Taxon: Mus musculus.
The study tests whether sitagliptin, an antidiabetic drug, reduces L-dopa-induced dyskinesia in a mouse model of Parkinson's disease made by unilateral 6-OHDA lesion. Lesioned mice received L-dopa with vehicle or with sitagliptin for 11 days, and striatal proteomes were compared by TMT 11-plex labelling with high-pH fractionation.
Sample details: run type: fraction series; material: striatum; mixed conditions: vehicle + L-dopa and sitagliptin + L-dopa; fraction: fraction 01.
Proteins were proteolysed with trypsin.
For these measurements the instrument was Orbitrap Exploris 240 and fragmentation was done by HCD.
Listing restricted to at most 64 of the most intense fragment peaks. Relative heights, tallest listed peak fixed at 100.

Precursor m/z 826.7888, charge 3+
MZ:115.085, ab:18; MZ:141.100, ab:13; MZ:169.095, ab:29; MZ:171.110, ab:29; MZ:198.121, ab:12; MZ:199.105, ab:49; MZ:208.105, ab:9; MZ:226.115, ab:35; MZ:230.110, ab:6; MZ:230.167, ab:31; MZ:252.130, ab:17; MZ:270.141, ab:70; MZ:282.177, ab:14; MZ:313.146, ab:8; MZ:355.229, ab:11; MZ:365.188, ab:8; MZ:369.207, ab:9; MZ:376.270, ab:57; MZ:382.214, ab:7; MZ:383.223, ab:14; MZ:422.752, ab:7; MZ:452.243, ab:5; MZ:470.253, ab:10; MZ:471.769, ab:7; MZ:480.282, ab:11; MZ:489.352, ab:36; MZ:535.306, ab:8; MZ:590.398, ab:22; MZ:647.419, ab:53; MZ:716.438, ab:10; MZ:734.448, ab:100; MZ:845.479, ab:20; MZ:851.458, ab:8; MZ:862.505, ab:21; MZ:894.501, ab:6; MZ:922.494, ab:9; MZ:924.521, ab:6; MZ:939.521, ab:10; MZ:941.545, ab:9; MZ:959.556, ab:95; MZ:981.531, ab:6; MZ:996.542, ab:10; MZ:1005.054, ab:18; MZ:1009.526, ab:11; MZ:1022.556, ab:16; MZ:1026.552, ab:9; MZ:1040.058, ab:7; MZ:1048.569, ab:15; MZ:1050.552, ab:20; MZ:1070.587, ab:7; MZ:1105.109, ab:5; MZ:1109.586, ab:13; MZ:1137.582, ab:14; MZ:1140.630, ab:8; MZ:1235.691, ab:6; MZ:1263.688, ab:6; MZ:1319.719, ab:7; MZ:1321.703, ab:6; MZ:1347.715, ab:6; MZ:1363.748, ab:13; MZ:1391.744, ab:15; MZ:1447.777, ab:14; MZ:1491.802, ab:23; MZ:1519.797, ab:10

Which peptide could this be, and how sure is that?
TPALSPQRPLTTQQPQSGTLK(tmt)
How sure: very strong, 99%
Also possible: none in contention

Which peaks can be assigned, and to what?
141.100 -> internal PA-CO | 169.095 -> internal PA | 171.110 -> a2 | 198.121 -> internal PQ-CO | 199.105 -> b2 | 226.115 -> internal PQ | 230.110 -> internal TQ | 230.167 -> tag ion | 252.130 -> b3-H2O | 270.141 -> b3 | 282.177 -> internal PAL | 313.146 -> internal SPQ | 355.229 -> a4 | 369.207 -> internal PALS | 376.270 -> y1 | 382.214 -> internal PQR | 383.223 -> b4 | 422.752 -> y6-H2O++ | 452.243 -> b5-H2O | 470.253 -> b5 | 471.769 -> y7-NH3++ | 480.282 -> y7++ | 489.352 -> y2 | 535.306 -> y8-H2O++ | 590.398 -> y3 | 647.419 -> y4 | 716.438 -> y5-H2O | 734.448 -> y5 | 845.479 -> y6-NH3 | 851.458 -> b8 | 862.505 -> y6 | 941.545 -> y7-H2O | 959.556 -> y7 | 996.542 -> y16-NH3++ | 1005.054 -> y16++ | 1040.058 -> y17-NH3++ | 1048.569 -> y17++ | 1070.587 -> y8-NH3 | 1105.109 -> y18++ | 1140.630 -> y19++ | 1235.691 -> a12 | 1263.688 -> b12 | 1363.748 -> a13 | 1391.744 -> b13 | 1491.802 -> a14 | 1519.797 -> b14

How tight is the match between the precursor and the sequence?
The deviation from the calculated m/z of 826.8008 is -14.5 ppm.

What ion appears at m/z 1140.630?
m/z 1140.630 is identified as y19++, representing the last 19 residues (ALSPQRPLTTQQPQSGTLK), charge 2+.

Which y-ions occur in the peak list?
y1, y2, y3, y4, y5, y6, y7, y16, y17, y18 and y19.